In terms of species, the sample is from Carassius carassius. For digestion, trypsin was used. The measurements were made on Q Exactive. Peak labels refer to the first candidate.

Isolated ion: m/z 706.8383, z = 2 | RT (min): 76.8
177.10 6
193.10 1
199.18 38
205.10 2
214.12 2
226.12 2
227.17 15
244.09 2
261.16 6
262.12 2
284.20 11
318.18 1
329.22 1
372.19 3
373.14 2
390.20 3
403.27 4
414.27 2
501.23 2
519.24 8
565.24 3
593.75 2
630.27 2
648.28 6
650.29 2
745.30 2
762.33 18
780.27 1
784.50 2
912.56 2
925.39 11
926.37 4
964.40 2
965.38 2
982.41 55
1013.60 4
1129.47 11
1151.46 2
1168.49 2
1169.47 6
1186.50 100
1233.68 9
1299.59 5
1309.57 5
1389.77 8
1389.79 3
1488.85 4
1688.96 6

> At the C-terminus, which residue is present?
Lysine [K].

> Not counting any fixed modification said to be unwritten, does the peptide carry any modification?
None to report.

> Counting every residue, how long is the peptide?
Its length is 12 residues.

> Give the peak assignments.
261.16 y2, 390.20 y3, 519.24 y4, 648.28 y5, 762.33 y6, 925.39 y7, 982.41 y8, 1129.47 y9, 565.24 y9++, 1186.50 y10, 593.75 y10++, 1299.59 y11, 227.17 b2, 284.20 b3, 372.19 y3-H2O, 501.23 y4-H2O, 630.27 y5-H2O, 745.30 y6-NH3, 964.40 y8-H2O, 965.38 y8-NH3, 1168.49 y10-H2O, 1169.47 y10-NH3, 199.18 a2, 177.10 int GF-CO, 205.10 int GF, 244.09 int NE, 262.12 int GFG, 318.18 int LGF, 373.14 int NEE

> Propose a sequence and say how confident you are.
LLGFGYNEEENK (99%)

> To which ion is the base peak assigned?
m/z 1186.50 is due to y10, that is, the last 10 residues (GFGYNEEENK), charge 1+.

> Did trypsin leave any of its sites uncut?
No missed cleavages.

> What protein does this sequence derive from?
Uncharacterized protein C7orf57 homolog isoform X1 (LOC113093162, A0A6P6P1N6, Carassius auratus), residues 184 to 195.

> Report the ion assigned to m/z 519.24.
The ion observed at m/z 519.24 is y4. It represents the last 4 residues (EENK), charge 1+.